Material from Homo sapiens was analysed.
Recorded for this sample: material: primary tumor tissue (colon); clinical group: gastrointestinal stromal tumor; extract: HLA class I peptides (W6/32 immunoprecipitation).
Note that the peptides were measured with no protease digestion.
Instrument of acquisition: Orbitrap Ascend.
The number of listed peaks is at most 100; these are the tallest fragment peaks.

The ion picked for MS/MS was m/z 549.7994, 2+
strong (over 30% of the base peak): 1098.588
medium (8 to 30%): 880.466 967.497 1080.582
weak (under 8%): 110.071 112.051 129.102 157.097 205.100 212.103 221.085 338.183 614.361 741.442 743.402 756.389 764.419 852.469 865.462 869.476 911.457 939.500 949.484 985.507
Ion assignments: 614.36: b5+, 743.40: b6+, 880.47: b7+, 967.50: b8+, 338.18: y3-H2O+, 949.48: b8-H2O+, 852.47: a7+, 939.50: a8+, 1098.59: precursor+, 110.07: imm. H
Interpretation: RISEKEHSL (98%)
Chemical formula: C46H79N15O16; Explained intensity: 72%; Backbone bonds with an ion: 4 of 8; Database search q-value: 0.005; Protein match: Synaptotagmin-like protein 2 (SYTL2, Q9HCH5); Organism: Homo sapiens; Precursor neutral mass: 1097.584 Da; Residues whose order the peaks leave open: R1-K5